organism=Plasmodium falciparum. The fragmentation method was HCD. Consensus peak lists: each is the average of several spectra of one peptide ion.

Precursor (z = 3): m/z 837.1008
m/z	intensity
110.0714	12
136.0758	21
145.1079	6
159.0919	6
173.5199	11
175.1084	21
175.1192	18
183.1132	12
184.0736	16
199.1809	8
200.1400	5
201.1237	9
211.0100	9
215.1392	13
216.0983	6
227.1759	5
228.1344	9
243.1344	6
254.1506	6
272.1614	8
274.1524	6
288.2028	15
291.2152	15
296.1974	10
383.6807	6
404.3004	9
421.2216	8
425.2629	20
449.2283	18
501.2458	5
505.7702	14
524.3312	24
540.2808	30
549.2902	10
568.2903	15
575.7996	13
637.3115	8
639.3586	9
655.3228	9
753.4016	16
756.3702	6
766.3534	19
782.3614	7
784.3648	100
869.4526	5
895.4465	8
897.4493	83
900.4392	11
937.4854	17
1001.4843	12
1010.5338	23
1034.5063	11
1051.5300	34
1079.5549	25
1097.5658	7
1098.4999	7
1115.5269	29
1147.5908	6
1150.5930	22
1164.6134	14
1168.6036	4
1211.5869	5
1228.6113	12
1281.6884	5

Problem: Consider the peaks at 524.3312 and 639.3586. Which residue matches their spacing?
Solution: The gap amounts to 115.0274; the matching residue is aspartate (D) at residue mass 115.0269.

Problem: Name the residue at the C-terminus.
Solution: R, arginine.

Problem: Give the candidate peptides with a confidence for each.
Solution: {"[iTRAQ4plex]-EFFSEILSALINTM[Oxidation]NDVHLR": 0.99}

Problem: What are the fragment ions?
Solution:
- 110.0714: imm(H)
- 145.1079: tag ion
- 175.1192: y_1
- 183.1132: LS-H2O internal
- 199.1809: IL-CO internal
- 200.1400: IN-CO internal
- 201.1237: LS internal
- 215.1392: EI-CO internal
- 216.0983: NT internal
- 227.1759: IL internal
- 228.1344: IN internal
- 243.1344: EI internal
- 254.1506: LSA-H2O internal
- 272.1614: LSA internal
- 274.1524: b_1
- 288.2028: y_2
- 421.2216: b_2
- 425.2629: y_3
- 501.2458: y_8²⁺
- 524.3312: y_4
- 568.2903: b_3
- 637.3115: b_4-H2O
- 639.3586: y_5
- 655.3228: b_4
- 753.4016: y_6
- 756.3702: a_5
- 766.3534: b_5-H2O
- 784.3648: b_5
- 869.4526: a_6
- 897.4493: b_6
- 900.4392: y_7
- 937.4854: y_8-CH4SO
- 1001.4843: y_8
- 1010.5338: b_7
- 1051.5300: y_9-CH4SO
- 1079.5549: b_8-H2O
- 1097.5658: b_8
- 1098.4999: y_9-NH3
- 1115.5269: y_9
- 1150.5930: b_9-H2O
- 1164.6134: y_10-CH4SO
- 1168.6036: b_9
- 1211.5869: y_10-NH3
- 1228.6113: y_10
- 1281.6884: b_10

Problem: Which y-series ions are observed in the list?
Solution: y1, y2, y3, y4, y5, y6, y7, y8, y9 and y10.

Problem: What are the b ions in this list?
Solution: b1, b2, b3, b4, b5, b6, b7, b8, b9 and b10.

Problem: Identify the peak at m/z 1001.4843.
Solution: It is y_8 at m/z 1001.4843: the last 8 residues (TMNDVHLR), charge 1+.